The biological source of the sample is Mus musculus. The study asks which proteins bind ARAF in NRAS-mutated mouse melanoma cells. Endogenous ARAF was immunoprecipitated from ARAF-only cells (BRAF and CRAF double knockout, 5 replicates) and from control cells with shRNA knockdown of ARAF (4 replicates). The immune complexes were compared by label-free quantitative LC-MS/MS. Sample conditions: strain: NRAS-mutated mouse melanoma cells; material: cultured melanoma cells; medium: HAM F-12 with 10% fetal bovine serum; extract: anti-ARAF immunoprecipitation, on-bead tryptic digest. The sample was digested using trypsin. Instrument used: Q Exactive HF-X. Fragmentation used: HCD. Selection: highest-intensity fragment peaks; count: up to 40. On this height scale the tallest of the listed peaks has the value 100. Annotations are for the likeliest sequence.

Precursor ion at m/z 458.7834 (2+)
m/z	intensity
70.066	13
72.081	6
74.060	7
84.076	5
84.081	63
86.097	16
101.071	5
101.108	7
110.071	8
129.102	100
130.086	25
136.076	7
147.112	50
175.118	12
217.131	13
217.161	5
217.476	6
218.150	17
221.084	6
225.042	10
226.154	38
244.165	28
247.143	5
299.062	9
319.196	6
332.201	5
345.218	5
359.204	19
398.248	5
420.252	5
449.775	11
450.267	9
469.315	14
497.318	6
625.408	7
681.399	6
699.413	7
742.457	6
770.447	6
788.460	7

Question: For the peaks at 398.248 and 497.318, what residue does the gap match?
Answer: The peaks are 99.070 apart, matching valine (V) with residue mass 99.068.

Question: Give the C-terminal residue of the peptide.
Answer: K, that is, lysine.

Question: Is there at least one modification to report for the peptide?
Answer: No modification to report.

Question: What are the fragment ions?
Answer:
y1-H2O 129.10
immonium K-NH3 84.08
y1 147.11
y1-NH3 130.09
y2 218.15
immonium L/I 86.10
parent-H2O 2+ 449.78
parent-NH3 2+ 450.27
immonium T 74.06
b6 699.41
immonium K 101.11
y3 319.20
y7-H2O 742.46
b4 497.32
b7 770.45
b6-H2O 681.40
immonium V 72.08
b3 398.25
y4 420.25
immonium Q 101.07

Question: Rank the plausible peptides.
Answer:
1) RQLVTTAK (confidence 99%)

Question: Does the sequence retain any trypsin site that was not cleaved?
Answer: Missed sites: 1, after R1.

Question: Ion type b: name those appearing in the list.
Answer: b3, b4, b6 and b7.

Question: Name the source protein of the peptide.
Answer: Probable helicase with zinc finger domain (Helz, Q6DFV5), residues 397 to 404.